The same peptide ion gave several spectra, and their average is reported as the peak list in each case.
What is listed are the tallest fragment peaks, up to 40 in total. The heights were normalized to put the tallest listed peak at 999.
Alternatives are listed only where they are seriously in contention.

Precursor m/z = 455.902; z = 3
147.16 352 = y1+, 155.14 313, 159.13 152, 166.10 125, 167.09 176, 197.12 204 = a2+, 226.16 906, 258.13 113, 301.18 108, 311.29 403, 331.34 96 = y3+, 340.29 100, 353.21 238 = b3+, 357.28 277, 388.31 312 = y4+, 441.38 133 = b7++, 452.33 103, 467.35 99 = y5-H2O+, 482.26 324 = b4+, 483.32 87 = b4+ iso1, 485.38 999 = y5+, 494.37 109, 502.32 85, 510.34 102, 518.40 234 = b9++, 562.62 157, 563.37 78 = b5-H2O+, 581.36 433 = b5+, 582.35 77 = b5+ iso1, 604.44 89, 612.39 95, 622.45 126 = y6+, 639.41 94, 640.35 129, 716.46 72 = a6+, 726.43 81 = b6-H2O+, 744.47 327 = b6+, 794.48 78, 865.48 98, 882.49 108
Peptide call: SHQEVYHPGALK (99%)
Calculated mass: 1364.6837 Da | Bond coverage: 8 of 11 | Protein's organism: Zea mays | Order taken from the database: S1-Q3, A10-L11

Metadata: In terms of species, the sample is from Zea mays. Fragmented by HCD. Fragment m/z values are accurate only to about 0.5.